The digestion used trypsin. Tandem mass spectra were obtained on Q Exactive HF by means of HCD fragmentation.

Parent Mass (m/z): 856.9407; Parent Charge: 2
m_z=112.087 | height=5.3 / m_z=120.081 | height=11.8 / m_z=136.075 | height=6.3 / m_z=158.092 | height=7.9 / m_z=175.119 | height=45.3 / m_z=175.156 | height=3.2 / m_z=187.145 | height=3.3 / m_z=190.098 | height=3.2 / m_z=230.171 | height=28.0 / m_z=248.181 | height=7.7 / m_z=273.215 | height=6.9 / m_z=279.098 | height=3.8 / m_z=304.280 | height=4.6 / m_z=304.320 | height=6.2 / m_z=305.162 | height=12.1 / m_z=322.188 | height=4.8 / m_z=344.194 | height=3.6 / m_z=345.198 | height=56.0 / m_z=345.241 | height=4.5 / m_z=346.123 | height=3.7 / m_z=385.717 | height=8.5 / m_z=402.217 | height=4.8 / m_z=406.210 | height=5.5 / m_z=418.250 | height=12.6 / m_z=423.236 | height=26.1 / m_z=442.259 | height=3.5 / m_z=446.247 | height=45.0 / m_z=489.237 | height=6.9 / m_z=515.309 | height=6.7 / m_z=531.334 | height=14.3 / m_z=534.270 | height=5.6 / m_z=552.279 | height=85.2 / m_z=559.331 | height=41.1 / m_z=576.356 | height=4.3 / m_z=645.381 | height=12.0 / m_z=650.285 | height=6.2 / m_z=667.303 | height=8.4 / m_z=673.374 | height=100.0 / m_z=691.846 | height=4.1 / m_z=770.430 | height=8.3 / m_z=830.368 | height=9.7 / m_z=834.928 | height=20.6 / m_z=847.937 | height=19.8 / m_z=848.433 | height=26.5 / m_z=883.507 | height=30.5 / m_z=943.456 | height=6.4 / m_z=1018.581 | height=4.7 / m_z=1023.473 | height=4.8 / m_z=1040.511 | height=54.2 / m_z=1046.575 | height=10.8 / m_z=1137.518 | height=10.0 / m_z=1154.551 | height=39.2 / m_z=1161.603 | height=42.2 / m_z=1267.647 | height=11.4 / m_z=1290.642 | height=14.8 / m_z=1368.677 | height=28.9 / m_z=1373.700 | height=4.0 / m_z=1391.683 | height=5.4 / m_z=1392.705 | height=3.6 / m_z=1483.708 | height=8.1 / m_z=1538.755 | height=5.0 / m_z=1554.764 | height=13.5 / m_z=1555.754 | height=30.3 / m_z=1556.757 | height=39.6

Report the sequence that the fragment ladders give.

The neutral mass of the precursor (m/z 856.9407, 2+) is 1711.867 Da.

We read the y series from the C-terminus, starting from water plus a proton (19.018):
y1 175.119: +156.101 = R
y2 322.188: +147.069 = F
y3 423.236: +101.048 = T
y4 552.279: +129.043 = E
y5 667.303: +115.024 = D
y6 830.368: +163.065 = Y
y7 943.456: +113.088 = L/I
y8 1040.511: +97.055 = P
y9 1154.551: +114.040 = N
y10 1267.647: +113.096 = L/I
y11 1368.677: +101.030 = T
Difference between MH+ and the last y ion: 344.20 = D with the terminal +229.16

b ions: N-terminus first, starting mass one proton (1.007):
b1 345.198: +344.191 = D with the terminal +229.16
b2 446.247: +101.049 = T
b3 559.331: +113.084 = L/I
b4 673.374: +114.043 = N
b5 770.430: +97.056 = P
b6 883.507: +113.077 = L/I
b7 1046.575: +163.068 = Y
b8 1161.603: +115.028 = D
b9 1290.642: +129.039 = E
b10 1391.683: +101.041 = T
b11 1538.755: +147.072 = F
MH+ minus water minus the last b ion: 156.11 = R

The sequence assigned to this spectrum is (tmt)-DTINPLYDETFR, and its computed mass is 1711.862 Da. The steps do not tell L from I, so the letters chosen there are not shown by the ladders.

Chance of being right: 0.99
Annotated peaks: 112.087 R-NH3 immonium, 120.081 F immonium, 136.075 Y immonium, 158.092 y1-NH3, 175.119 y1, 230.171 tag ion, 279.098 internal YD, 305.162 y2-NH3, 322.188 y2, 345.198 b1, 346.123 internal DET, 406.210 y3-NH3, 418.250 a2, 423.236 y3, 446.247 b2, 489.237 internal PLYD, 531.334 a3, 534.270 y4-H2O, 552.279 y4, 559.331 b3, 645.381 a4, 650.285 y5-NH3, 667.303 y5, 673.374 b4, 770.430 b5, 830.368 y6, 847.937 precursor-H2O^2, 848.433 precursor-NH3^2, 883.507 b6, 943.456 y7, 1018.581 a7, 1023.473 y8-NH3, 1040.511 y8, 1046.575 b7, 1137.518 y9-NH3, 1154.551 y9, 1161.603 b8, 1267.647 y10, 1290.642 b9, 1368.677 y11, 1373.700 b10-H2O, 1391.683 b10, 1538.755 b11